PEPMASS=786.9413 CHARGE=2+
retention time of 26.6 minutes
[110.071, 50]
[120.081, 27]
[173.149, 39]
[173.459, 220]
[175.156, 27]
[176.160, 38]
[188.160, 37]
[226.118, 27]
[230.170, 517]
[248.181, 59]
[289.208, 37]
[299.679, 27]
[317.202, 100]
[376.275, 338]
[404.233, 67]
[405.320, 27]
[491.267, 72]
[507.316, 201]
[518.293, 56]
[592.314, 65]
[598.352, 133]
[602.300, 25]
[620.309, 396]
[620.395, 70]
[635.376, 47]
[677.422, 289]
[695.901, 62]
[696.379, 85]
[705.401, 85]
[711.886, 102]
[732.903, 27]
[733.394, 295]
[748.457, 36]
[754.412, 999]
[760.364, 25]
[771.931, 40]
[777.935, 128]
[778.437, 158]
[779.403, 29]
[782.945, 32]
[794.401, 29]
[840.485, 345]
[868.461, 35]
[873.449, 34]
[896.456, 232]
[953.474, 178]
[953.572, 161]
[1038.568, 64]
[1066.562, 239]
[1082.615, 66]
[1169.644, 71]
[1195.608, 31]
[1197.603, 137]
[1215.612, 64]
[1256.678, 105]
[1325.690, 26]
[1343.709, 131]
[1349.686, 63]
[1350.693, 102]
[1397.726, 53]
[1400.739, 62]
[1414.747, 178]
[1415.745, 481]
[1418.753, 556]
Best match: [TMT6plex]-SSSEIYGLMK[TMT6plex]
Estimated confidence: secure, 99%
Modified residues: a TMT 6/10/11-plex tag on the N-terminus and a TMT 6/10/11-plex tag on K10
Chemical formula: C64[13C]8H119N13[15N]2O21S
Calculated mass: 1571.8635 Da
Neutral mass: 1571.868 Da
Residues whose order the peaks leave open: none
Annotated peaks:
tag ion: 230.170
b4: 620.309
y5: 840.485
y1: 376.275
b5: 733.394
y4: 677.422
b8: 1066.562
b6: 896.456
y2: 507.316
b7: 953.474
y6: 953.572
prec-H2O(2+) M+1: 778.437
b9: 1197.603
prec-H2O(2+): 777.935
y9: 1256.678
b1: 317.202
a5: 705.401
b3: 491.267
y8: 1169.644
y3: 620.395
b2: 404.233
y7: 1082.615
a4: 592.314
a8: 1038.568
a1: 289.208
a6: 868.461
b4-H2O: 602.300

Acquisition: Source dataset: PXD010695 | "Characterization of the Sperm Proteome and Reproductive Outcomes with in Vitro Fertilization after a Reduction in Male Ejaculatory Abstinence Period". Origin (species): Homo sapiens. Sample details: material: sperm from semen; clinical group: normal. Protein digestion was performed with trypsin. Fragmentation by HCD; spectra measured on Orbitrap Fusion.